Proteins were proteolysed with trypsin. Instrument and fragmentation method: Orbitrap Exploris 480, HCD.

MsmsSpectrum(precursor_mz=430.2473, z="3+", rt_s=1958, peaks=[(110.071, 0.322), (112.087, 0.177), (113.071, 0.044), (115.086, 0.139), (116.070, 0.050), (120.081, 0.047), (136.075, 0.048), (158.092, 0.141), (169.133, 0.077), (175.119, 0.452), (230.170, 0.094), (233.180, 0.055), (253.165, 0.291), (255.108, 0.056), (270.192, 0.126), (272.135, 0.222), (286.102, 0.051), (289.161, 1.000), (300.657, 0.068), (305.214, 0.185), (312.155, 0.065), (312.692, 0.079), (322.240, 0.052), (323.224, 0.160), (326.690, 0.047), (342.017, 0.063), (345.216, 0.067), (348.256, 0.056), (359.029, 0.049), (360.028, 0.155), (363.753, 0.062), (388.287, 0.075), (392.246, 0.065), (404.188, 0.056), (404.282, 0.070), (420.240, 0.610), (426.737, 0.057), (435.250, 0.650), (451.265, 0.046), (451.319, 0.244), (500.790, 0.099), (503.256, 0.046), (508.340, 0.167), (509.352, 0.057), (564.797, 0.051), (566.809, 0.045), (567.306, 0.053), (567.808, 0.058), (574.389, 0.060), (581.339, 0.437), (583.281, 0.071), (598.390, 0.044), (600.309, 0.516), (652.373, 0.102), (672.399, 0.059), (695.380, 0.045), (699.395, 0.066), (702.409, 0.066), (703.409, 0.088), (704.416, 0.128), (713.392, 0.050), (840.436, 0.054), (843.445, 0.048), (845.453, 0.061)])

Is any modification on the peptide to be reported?
Reportable modification: yes; a TMTpro tag on the N-terminus.

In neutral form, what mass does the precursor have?
(m/z − 1.00728) × 3 = 1287.720 Da.

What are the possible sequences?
{"(tmtpro)-DLRPVDNR": 0.99}

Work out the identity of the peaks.
y1 at 175.119, y2 at 289.161, y3 at 404.188, y4 at 503.256, y5 at 600.309, y5²⁺ at 300.657, y7²⁺ at 435.250, b1 at 420.240, b3²⁺ at 345.216, b6²⁺ at 500.790, y1-NH3 at 158.092, y2-NH3 at 272.135, y5-NH3 at 583.281, y7-NH3²⁺ at 426.737, b3-NH3 at 672.399, a1 at 392.246, internal LR at 270.192, internal PVD at 312.155, imm(R-NH3) at 112.087, tag ion at 305.214

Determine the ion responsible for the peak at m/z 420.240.
Ion b1 is the peak at m/z 420.240: the first residue (D), charge 1+.

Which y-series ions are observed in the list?
y1, y2, y3, y4, y5 and y7.

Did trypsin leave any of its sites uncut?
None.

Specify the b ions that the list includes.
b1, b3 and b6.